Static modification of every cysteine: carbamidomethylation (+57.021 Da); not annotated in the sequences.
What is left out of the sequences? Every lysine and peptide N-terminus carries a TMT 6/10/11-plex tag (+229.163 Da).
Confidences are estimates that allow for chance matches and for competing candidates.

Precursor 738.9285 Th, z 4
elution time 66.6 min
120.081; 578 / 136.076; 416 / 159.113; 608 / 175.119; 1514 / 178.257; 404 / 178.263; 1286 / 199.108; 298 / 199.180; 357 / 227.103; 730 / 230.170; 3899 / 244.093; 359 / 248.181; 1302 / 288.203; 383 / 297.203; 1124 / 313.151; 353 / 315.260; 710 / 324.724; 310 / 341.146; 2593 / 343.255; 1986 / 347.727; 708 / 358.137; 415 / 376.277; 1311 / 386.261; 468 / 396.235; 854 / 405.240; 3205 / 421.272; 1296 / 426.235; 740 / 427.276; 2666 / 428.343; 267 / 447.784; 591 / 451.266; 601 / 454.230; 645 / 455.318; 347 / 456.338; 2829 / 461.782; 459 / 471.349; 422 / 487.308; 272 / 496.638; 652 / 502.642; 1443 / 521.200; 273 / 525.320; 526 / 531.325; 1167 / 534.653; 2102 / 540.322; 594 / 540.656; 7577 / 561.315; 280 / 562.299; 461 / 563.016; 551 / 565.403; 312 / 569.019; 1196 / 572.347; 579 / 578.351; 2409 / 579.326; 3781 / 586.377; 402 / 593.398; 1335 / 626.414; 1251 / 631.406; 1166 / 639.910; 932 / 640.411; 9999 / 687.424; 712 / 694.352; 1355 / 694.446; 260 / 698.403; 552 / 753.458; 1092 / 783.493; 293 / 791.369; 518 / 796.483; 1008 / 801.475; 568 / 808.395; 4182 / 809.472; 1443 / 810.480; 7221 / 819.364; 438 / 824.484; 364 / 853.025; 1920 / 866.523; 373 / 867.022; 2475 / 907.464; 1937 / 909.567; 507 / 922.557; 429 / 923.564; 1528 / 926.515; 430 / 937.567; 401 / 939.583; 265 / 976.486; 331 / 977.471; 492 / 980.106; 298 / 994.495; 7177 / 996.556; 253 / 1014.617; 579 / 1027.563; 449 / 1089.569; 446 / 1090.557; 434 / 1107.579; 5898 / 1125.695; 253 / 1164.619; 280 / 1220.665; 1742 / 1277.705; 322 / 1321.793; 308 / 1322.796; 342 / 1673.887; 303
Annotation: 136.08 -> Imm-Y | 175.12 -> y1 | 199.11 -> internal-PE-CO | 227.10 -> internal-PE | 230.17 -> whole tag | 244.09 -> internal-EN | 288.20 -> y2 | 297.20 -> b3++ | 315.26 -> a1 | 341.15 -> internal-PEN | 343.26 -> b1 | 347.73 -> b4++ | 358.14 -> internal-NDQ | 396.24 -> b5-H2O++ | 405.24 -> b5++ | 427.28 -> b7+++ | 428.34 -> a2 | 451.27 -> y3 | 454.23 -> internal-PENI | 455.32 -> internal-KP | 456.34 -> b2 | 461.78 -> b6++ | 471.35 -> internal-IK | 502.64 -> b9+++ | 521.20 -> internal-NDQY | 540.66 -> b10+++ | 561.32 -> y4-H2O | 562.30 -> y4-NH3 | 565.40 -> a3 | 578.35 -> b11+++ | 579.33 -> y4 | 586.38 -> internal-DIK | 593.40 -> b3 | 631.41 -> b7-H2O++ | 640.41 -> b7++ | 687.42 -> internal-TDIK | 694.35 -> y5 | 694.45 -> b4 | 698.40 -> internal-KPEN | 753.46 -> b9++ | 791.37 -> y6-NH3 | 801.48 -> b10-H2O++ | 808.40 -> y6 | 809.47 -> b5 | 810.48 -> b10++ | 867.02 -> b11++ | 907.46 -> y7 | 922.56 -> b6 | 923.56 -> b12++ | 976.49 -> y8-H2O | 977.47 -> y8-NH3 | 980.11 -> b13++ | 994.50 -> y8 | 1014.62 -> b14-H2O++ | 1089.57 -> y9-H2O | 1090.56 -> y9-NH3 | 1107.58 -> y9 | 1220.67 -> y10 | 1673.89 -> y14
Call: IIHTDIKPENILLSVNDQYIR (prob. 99%)
Molecular formula: C128[13C]8H224N32[15N]2O38
Precursor mass error: -0.0 ppm
Backbone bonds with an ion: 19 of 20
Precursor neutral mass: 2951.685 Da
Residues whose order the peaks leave open: P8-E9

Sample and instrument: Sample organism: Cricetulus griseus. The sample: tmt channels: CHO-K1-IgG cells, CHL-YN-IgG cells, lung tissue (triplicates); fraction: 12. Digest: trypsin. Data were collected with HCD fragmentation on Orbitrap Fusion Lumos.